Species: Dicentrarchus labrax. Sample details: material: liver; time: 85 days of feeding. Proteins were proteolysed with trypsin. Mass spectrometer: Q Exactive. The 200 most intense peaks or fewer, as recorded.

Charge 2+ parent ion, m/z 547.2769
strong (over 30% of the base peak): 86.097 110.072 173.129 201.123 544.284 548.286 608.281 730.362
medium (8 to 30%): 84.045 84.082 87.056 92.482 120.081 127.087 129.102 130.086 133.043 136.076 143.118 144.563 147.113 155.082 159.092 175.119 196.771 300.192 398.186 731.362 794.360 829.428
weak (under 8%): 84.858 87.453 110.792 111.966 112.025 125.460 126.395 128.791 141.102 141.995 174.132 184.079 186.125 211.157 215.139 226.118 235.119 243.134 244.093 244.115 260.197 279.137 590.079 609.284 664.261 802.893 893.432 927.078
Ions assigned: 84.045 imm. Q-NH3, 86.097 imm. L/I, 159.092 imm. W, 173.129 a2, 174.132 a2 13C, 175.119 y1, 201.123 b2, 300.192 b3, 544.284 y5-CH4SO, 608.281 y5, 609.284 y5 13C, 730.362 y6-CH4SO, 731.362 y6-CH4SO 13C, 794.360 y6, 829.428 y7-CH4SO, 893.432 y7
Suggested sequence: SIVWGM[+15.9949]QTR - 0.99
Modified residues: oxidation on M6
Error: +0.6 ppm
Intensity explained: 52%
Order not fixed by the main ion series: S1-I2, G5-T8